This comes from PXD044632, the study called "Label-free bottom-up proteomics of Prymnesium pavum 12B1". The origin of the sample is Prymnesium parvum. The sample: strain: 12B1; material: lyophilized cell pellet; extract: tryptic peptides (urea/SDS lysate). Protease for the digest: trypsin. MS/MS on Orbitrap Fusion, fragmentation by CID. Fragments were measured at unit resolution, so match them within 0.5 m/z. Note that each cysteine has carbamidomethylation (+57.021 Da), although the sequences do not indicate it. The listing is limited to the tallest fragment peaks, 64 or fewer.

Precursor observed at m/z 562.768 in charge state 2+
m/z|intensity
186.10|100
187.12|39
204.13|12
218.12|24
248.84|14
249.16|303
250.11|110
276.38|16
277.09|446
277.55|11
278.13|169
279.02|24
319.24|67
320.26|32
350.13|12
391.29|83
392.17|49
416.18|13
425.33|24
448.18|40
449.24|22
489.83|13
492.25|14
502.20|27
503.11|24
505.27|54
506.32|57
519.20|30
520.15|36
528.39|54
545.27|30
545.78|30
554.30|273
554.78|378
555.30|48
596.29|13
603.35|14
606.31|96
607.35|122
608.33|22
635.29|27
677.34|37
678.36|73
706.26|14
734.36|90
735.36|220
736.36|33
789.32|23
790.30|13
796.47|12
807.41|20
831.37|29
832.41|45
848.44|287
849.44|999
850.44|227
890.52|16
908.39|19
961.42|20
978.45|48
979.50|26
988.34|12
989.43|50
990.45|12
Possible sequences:
  FENGATWTAK (confident, 99%)
Modified residues: none
Calculated monoisotopic mass: 1123.5298 Da
Intensity explained: 33%
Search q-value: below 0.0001
Protein: Uncharacterized protein (AB1Y20_008974, A0AB34K2I1)
Position in protein: 212-221
Protein's organism: Prymnesium parvum
Interpreted peaks:
- 277.09: b2
- 249.16: a2
- 848.44: y8
- 606.31: y5
- 734.36: y7
- 391.29: b3
- 319.24: y3
- 505.27: y4
- 978.45: b9
- 448.18: b4
- 677.34: y6
- 519.20: b5
- 831.37: y8-NH3
- 502.20: b5-NH3
- 979.50: b9 M+1
- 218.12: y2
- 789.32: b7-NH3
- 961.42: b9-NH3
- 790.30: b7-NH3 M+1